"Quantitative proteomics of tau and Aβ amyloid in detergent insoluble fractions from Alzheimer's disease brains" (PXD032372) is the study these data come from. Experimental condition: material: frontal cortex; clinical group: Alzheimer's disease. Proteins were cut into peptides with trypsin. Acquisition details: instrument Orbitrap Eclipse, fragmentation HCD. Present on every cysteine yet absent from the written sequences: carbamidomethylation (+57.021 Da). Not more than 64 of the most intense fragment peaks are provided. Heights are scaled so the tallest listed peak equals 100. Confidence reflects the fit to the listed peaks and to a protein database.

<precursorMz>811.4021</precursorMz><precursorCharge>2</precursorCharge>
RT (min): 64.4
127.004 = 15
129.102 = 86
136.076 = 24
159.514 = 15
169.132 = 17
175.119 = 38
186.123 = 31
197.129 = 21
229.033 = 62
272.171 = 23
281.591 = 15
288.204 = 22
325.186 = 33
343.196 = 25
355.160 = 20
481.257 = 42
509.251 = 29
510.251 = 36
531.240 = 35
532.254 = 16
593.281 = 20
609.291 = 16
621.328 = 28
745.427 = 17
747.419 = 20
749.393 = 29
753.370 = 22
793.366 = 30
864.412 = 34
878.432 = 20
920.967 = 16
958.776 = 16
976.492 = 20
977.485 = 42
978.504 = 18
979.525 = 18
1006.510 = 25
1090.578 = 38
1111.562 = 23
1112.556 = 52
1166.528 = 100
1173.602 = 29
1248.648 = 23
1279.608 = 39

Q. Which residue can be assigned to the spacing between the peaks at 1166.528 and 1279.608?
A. A gap of 113.080 fits leucine or isoleucine (L/I), residue mass 113.084.

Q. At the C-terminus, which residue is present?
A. R, arginine.

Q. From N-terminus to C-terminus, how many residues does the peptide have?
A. Its length is 13 residues.

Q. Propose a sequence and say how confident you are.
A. LTQICQEQGFEIR
Reliability: very strong

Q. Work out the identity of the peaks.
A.
175.119: y(1)
197.129: b(2)-H2O
288.204: y(2)
325.186: b(3)-H2O
343.196: b(3)
621.328: y(5)
749.393: y(6)
878.432: y(7)
1006.510: y(8)
1166.528: y(9)
1279.608: y(10)

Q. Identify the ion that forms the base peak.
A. mz=1166.528; ion=y(9); description=the last 9 residues (CQEQGFEIR), charge 1+